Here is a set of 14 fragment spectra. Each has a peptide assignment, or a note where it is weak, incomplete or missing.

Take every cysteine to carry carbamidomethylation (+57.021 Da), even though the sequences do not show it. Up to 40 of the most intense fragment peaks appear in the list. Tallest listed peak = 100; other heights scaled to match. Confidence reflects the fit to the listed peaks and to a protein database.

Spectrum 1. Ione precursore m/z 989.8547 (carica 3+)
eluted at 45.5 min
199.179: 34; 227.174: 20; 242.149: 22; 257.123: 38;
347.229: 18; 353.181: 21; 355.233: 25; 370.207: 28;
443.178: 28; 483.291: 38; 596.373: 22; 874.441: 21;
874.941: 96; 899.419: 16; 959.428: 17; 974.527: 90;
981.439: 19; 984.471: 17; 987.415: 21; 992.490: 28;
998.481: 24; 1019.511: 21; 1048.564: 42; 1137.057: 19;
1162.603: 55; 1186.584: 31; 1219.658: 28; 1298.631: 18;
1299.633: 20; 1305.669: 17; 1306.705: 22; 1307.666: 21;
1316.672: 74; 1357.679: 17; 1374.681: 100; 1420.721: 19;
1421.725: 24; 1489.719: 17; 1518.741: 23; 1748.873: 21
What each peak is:
| m/z | ion |
|---|---|
| 199.179 | a2 |
| 227.174 | b2 |
| 355.233 | b3 |
| 370.207 | internal IQQ |
| 483.291 | b4 |
| 596.373 | b5 |
| 974.527 | y8 |
| 1137.057 | y20^2+ |
| 1162.603 | y10 |
| 1186.584 | y21^2+ |
| 1298.631 | y23-17^2+ |
| 1374.681 | y12 |
| 1489.719 | y13 |
Top hit: IIQQIVIQNDKGQDPDSTPLENFNIK
Est. probability: 90%
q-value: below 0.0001

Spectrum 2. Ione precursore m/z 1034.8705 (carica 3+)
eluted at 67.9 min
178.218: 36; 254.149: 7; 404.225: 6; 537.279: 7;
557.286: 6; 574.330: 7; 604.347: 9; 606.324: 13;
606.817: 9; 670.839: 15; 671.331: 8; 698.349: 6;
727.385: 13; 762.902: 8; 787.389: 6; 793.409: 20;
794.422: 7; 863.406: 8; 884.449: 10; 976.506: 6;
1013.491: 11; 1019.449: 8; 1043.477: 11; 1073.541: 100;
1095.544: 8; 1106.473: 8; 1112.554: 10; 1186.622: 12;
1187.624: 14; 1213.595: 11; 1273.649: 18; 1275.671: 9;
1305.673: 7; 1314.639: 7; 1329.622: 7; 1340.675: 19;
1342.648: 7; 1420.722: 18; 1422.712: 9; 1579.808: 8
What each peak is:
| m/z | ion |
|---|---|
| 404.225 | y3 |
| 537.279 | y9^2+ |
| 574.330 | y5 |
| 863.406 | y7 |
| 884.449 | b9 |
| 1013.491 | b10 |
| 1073.541 | y9 |
| 1095.544 | b11-17 |
| 1112.554 | b11 |
| 1186.622 | y10 |
| 1187.624 | y10 M+1 |
| 1273.649 | y11 |
| 1340.675 | b13 |
| 1420.722 | y12 |
Top hit: VSNSPSQAIEVVELASAFSLPICEGLTQR
Est. probability: 90%
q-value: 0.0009

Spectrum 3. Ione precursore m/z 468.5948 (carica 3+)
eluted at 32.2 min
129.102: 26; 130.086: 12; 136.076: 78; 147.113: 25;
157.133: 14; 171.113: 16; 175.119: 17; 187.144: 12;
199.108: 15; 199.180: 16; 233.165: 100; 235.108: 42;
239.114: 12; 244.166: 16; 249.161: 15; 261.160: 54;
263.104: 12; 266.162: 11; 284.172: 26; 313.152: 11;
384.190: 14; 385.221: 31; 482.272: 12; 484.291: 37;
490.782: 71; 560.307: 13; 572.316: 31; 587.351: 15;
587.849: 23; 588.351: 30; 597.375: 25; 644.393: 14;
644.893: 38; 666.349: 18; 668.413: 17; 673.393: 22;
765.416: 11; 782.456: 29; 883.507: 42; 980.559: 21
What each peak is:
| m/z | ion |
|---|---|
| 129.102 | y1-18 |
| 130.086 | y1-17 |
| 136.076 | immonium Y |
| 147.113 | y1 |
| 171.113 | internal PT-28 |
| 199.108 | internal PT |
| 233.165 | a2 |
| 239.114 | internal TH |
| 261.160 | b2 |
| 266.162 | y2-18 |
| 284.172 | y2 |
| 313.152 | internal PTN |
| 384.190 | internal PTNA |
| 385.221 | y3 |
| 482.272 | y9-17^2+ |
| 484.291 | y4 |
| 490.782 | y9^2+ |
| 572.316 | y10^2+ |
| 597.375 | y5 |
| 668.413 | y6 |
| 782.456 | y7 |
| 883.507 | y8 |
| 980.559 | y9 |
Top hit: FLYPTNALVTHK
Est. probability: 99%
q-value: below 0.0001

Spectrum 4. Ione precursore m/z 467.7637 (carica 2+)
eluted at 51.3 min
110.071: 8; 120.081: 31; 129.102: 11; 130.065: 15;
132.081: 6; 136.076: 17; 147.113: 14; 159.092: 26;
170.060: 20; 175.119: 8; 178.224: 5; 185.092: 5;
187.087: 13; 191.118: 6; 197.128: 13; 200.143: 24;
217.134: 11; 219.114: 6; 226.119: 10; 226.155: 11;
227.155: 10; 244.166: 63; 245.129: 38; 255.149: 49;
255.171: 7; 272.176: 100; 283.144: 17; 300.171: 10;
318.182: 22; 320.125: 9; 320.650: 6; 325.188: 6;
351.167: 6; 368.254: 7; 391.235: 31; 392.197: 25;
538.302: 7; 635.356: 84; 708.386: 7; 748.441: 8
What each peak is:
| m/z | ion |
|---|---|
| 120.081 | immonium F |
| 129.102 | y1-18 |
| 147.113 | y1 |
| 159.092 | immonium W |
| 217.134 | internal PF-28 |
| 226.155 | y2-18 |
| 244.166 | y2 |
| 245.129 | internal PF |
| 272.176 | a2 |
| 300.171 | b2 |
| 318.182 | y5^2+ |
| 391.235 | y3 |
| 392.197 | internal PFF |
| 538.302 | y4 |
| 635.356 | y5 |
| 748.441 | y6 |
Top hit: WLPFFPK
Est. probability: 99%
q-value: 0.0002

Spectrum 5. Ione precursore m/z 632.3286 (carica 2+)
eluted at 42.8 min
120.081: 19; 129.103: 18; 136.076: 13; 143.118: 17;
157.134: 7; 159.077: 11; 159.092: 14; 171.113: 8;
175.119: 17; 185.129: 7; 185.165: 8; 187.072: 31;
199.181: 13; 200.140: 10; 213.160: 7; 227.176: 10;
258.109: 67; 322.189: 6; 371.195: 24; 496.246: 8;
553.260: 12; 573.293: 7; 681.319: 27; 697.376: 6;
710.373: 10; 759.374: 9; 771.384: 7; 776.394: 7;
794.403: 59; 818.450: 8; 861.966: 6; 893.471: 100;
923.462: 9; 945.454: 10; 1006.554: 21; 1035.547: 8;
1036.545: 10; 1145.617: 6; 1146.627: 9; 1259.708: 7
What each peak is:
| m/z | ion |
|---|---|
| 120.081 | immonium F |
| 157.134 | internal AI-28 |
| 159.077 | a2 |
| 175.119 | y1 |
| 185.129 | internal AI |
| 185.165 | internal IV-28 |
| 187.072 | b2 |
| 213.160 | internal IV |
| 258.109 | b3 |
| 322.189 | y2 |
| 371.195 | b4 |
| 553.260 | y4 |
| 681.319 | y5 |
| 794.403 | y6 |
| 893.471 | y7 |
| 1006.554 | y8 |
Top hit: DAAIVIQCAFR
Est. probability: 99%
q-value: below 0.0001

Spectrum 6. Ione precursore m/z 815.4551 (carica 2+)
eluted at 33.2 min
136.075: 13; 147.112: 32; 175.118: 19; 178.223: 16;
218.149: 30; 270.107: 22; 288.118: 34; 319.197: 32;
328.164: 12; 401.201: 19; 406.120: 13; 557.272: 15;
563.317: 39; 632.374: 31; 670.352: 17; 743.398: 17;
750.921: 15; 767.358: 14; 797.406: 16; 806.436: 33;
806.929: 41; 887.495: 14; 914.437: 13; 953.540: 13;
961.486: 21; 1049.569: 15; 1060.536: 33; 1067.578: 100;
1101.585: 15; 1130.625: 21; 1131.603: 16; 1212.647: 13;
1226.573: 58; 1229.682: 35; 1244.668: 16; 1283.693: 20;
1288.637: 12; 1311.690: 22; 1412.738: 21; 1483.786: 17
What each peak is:
| m/z | ion |
|---|---|
| 147.112 | y1 |
| 218.149 | y2 |
| 270.107 | b3-18 |
| 288.118 | b3 |
| 319.197 | y3 |
| 401.201 | b4 |
| 563.317 | y5 |
| 670.352 | internal PLNPFT |
| 743.398 | b7 |
| 750.921 | y14^2+ |
| 806.436 | precursor-18^2+ |
| 806.929 | precursor-17^2+ |
| 887.495 | y8 |
| 953.540 | b9 |
| 1049.569 | b10-18 |
| 1067.578 | b10 |
| 1130.625 | y10 |
| 1229.682 | y11 |
| 1311.690 | b12 |
| 1412.738 | b13 |
| 1483.786 | b14 |
Top hit: ESAIVSRPLNPFTAK
Est. probability: 99%
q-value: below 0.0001

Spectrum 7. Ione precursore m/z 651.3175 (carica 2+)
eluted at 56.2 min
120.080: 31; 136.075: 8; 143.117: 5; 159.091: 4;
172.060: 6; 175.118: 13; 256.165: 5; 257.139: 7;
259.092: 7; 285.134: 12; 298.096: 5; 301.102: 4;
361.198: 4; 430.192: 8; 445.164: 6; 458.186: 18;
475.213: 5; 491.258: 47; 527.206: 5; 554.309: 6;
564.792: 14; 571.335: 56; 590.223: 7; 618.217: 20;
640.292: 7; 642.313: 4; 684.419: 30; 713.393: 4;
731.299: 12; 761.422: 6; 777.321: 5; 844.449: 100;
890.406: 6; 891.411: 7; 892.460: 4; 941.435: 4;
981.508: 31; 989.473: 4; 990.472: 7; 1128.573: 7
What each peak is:
| m/z | ion |
|---|---|
| 120.080 | immonium F |
| 159.091 | immonium W |
| 175.118 | y1 |
| 257.139 | internal FH-28 |
| 285.134 | internal FH |
| 298.096 | internal HC |
| 361.198 | y2 |
| 430.192 | a3 |
| 445.164 | internal FHC |
| 458.186 | b3 |
| 491.258 | y7^2+ |
| 554.309 | y4-17 |
| 564.792 | y8^2+ |
| 571.335 | y4 |
| 590.223 | a4 |
| 618.217 | b4 |
| 642.313 | precursor-18^2+ |
| 684.419 | y5 |
| 731.299 | b5 |
| 844.449 | y6 |
| 941.435 | b7 |
| 981.508 | y7 |
| 1128.573 | y8 |
Top hit: [Acetyl]-MFHCIPLWR
Est. probability: 99%
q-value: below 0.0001

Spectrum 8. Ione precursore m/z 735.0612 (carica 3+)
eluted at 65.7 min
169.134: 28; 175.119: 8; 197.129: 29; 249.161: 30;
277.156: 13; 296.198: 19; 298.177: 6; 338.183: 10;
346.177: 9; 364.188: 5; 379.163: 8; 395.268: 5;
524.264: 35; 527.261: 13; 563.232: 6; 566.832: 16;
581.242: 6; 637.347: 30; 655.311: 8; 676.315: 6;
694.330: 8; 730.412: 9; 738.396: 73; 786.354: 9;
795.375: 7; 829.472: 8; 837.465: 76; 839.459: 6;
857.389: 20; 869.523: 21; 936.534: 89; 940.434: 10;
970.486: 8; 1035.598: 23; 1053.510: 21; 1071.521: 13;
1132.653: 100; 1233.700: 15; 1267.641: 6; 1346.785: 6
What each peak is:
| m/z | ion |
|---|---|
| 169.134 | internal PV-28 |
| 175.119 | y1 |
| 197.129 | internal PV |
| 249.161 | a2 |
| 277.156 | b2 |
| 296.198 | internal PVV |
| 298.177 | internal TPV |
| 338.183 | y2 |
| 346.177 | b3-18 |
| 364.188 | b3 |
| 379.163 | internal SYQ |
| 395.268 | internal PVVV |
| 524.264 | y3 |
| 566.832 | y9^2+ |
| 637.347 | y4 |
| 655.311 | b5 |
| 738.396 | y5 |
| 786.354 | b6 |
| 837.465 | y6 |
| 857.389 | b7 |
| 936.534 | y7 |
| 1035.598 | y8 |
| 1053.510 | b9-18 |
| 1071.521 | b9 |
| 1132.653 | y9 |
| 1233.700 | y10 |
| 1267.641 | b11 |
| 1346.785 | y11 |
Top hit: IYSYQMALTPVVVTLWYR
Est. probability: 99%
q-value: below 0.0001

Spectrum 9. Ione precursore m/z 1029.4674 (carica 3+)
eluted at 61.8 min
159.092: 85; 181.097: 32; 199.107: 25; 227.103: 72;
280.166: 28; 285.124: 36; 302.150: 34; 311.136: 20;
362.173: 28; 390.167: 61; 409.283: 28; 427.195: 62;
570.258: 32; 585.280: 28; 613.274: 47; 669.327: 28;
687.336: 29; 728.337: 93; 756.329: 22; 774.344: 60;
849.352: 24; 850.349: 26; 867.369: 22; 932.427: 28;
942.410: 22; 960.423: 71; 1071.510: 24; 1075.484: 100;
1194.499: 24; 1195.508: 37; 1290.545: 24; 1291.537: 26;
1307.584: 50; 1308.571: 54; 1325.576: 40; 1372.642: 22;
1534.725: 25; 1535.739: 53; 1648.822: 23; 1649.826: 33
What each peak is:
| m/z | ion |
|---|---|
| 159.092 | immonium W |
| 181.097 | internal PT-18 |
| 199.107 | internal PT |
| 227.103 | internal PE |
| 302.150 | y2 |
| 311.136 | b3-18 |
| 362.173 | internal YPT |
| 390.167 | internal PEY |
| 427.195 | internal PGSGQ |
| 613.274 | y6-18 |
| 687.336 | internal PEYPTV |
| 728.337 | y7 |
| 849.352 | b7-18 |
| 867.369 | b7 |
| 960.423 | y9-18 |
| 1075.484 | y10 |
| 1325.576 | b12 |
| 1372.642 | y13 |
Top hit: EAQYNNFSGNSLPEYPTVPSYPGSGQWP
Est. probability: 90%
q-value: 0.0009

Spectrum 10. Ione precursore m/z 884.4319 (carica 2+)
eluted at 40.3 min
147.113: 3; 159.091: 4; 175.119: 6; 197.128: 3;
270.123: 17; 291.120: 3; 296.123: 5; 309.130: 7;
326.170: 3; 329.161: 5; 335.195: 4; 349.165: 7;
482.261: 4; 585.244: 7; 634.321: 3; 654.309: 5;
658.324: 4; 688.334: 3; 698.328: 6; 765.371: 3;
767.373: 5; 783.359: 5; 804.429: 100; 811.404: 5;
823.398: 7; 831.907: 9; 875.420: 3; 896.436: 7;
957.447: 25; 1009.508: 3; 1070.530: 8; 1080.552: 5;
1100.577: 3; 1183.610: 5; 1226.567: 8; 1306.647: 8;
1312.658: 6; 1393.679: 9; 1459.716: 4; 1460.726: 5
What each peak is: no assignments
Top hit: no reliable match

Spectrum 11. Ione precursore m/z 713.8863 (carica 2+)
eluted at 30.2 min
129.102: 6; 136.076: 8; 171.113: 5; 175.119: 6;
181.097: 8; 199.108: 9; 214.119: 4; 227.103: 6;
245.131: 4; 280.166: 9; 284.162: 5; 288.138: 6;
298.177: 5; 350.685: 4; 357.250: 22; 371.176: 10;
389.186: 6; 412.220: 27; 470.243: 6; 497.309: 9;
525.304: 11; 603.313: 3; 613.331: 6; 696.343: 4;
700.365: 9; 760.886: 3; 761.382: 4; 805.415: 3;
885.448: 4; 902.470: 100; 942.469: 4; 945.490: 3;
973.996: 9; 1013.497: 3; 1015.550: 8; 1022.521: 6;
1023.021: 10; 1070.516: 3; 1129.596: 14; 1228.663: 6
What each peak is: no assignments
Top hit: unknown

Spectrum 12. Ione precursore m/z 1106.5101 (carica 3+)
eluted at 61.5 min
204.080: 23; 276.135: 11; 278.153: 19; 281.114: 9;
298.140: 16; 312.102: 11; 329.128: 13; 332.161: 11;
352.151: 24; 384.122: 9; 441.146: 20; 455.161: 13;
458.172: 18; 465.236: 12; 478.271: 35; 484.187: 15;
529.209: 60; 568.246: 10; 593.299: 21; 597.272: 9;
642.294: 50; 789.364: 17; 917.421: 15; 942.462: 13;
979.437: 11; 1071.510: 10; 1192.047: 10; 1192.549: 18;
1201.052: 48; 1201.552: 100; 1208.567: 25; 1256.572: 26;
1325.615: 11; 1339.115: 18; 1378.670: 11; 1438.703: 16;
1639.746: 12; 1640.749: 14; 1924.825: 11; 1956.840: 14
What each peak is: no assignments
Top hit: not identified

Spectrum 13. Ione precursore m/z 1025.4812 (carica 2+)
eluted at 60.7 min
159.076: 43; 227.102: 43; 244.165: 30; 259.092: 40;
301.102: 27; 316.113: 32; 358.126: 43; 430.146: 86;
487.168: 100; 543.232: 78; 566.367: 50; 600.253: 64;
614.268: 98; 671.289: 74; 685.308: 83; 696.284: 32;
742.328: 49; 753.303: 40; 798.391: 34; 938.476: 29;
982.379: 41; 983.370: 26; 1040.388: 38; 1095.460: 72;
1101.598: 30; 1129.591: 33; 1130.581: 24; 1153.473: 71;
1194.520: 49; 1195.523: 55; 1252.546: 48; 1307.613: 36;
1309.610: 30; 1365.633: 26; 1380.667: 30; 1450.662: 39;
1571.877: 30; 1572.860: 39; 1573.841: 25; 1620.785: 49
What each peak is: no assignments
Top hit: unassigned

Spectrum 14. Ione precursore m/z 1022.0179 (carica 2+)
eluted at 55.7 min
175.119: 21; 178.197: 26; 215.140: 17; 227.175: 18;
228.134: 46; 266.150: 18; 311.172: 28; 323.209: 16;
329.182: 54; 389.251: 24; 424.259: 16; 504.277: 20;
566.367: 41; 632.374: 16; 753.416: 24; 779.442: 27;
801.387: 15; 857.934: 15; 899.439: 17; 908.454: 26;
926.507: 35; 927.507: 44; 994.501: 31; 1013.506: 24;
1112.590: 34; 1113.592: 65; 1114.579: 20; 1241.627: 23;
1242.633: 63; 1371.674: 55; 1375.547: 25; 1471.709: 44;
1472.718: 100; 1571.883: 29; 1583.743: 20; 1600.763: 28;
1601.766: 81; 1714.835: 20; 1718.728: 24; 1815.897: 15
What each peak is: no assignments
Top hit: unknown

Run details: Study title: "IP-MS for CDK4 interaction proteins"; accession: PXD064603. The biological source of the sample is Homo sapiens. Flag immunoprecipitation-mass spectrometry was used to find proteins that interact with CDK4, seeking deubiquitinases that control CDK4 stability. HEK-293T cells were transfected with Flag-tagged CDK4 or an empty Flag vector and the anti-Flag pull-downs were compared. Experimental condition: strain: HEK-293T; material: cells; genotype: Flag-CDK4 overexpression; treatment: anti-Flag immunoprecipitation; time: 48 h after transfection; extract: Flag M2-agarose pull-down, SDS-PAGE. Digestion: trypsin. The peptide ions were fragmented by HCD; the mass spectrometer was Orbitrap Fusion Lumos.